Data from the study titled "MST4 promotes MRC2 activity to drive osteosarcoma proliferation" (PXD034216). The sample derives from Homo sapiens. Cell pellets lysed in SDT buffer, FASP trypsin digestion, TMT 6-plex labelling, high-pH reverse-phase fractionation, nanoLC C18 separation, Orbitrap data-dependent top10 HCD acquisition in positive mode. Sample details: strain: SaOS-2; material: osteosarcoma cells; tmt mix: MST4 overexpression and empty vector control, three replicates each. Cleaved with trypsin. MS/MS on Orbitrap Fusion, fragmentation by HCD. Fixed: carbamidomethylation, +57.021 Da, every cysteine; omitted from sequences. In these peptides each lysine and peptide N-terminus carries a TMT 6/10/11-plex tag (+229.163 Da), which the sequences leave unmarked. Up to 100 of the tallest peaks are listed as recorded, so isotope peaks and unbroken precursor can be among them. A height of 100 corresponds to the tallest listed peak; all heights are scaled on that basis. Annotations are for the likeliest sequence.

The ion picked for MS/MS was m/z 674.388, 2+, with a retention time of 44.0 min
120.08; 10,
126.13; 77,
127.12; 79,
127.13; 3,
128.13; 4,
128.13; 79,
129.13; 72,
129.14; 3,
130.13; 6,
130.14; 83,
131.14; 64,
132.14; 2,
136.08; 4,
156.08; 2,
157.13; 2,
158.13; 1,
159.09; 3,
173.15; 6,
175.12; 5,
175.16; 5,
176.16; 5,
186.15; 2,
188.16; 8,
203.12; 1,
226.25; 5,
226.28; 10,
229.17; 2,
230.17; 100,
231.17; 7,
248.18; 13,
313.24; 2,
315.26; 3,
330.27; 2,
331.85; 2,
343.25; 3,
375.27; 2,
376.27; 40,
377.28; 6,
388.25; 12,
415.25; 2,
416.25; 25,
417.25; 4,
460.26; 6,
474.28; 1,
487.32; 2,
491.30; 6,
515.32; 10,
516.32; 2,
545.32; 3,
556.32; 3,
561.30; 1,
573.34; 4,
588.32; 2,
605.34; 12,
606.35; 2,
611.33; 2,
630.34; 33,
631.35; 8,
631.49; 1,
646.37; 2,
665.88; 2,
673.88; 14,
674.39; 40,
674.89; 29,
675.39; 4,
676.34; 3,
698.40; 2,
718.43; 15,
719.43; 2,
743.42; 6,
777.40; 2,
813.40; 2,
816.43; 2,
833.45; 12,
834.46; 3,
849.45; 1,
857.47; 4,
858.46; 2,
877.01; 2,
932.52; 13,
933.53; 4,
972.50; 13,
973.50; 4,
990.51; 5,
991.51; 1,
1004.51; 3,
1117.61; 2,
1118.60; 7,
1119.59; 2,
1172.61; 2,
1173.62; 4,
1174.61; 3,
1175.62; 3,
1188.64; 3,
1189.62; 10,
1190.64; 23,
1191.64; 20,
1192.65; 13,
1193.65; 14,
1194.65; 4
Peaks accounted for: 376.27 [y1], 491.30 [y2], 605.34 [y3], 718.43 [y4], 833.45 [y5], 932.52 [y6], 416.25 [b1], 515.32 [b2], 630.34 [b3], 743.42 [b4], 857.47 [b5], 972.50 [b6], 588.32 [y3-NH3], 816.43 [y5-NH3], 388.25 [a1], 487.32 [a2], 665.88 [parent-NH3²⁺], 674.39 [parent²⁺], 159.09 [immonium W], 230.17 [cleaved tag], 126.13 [tag reporter], 127.12 [tag reporter], 127.13 [tag reporter], 128.13 [tag reporter], 128.13 [tag reporter], 129.13 [tag reporter], 129.14 [tag reporter], 130.13 [tag reporter], 130.14 [tag reporter], 131.14 [tag reporter], 132.14 [tag reporter M+1], 231.17 [cleaved tag M+1], 377.28 [y1 M+1], 417.25 [b1 M+1], 516.32 [b2 M+1], 606.35 [y3 M+1], 631.35 [b3 M+1], 674.89 [parent²⁺ M+1], 675.39 [parent²⁺ M+2], 719.43 [y4 M+1], 834.46 [y5 M+1], 933.53 [y6 M+1], 973.50 [b6 M+1]
Peptide: WVDINDK
Probability correct: 0.99
PTMs: only the fixed ones
Matched intensity: 77%
Backbone bonds with an ion: 6 of 6
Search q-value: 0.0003
From protein: ADP-ribose pyrophosphatase, mitochondrial (NUDT9, Q9BW91)
Species: Homo sapiens
Observed mass: 1346.761 Da
Order not fixed by the main ion series: none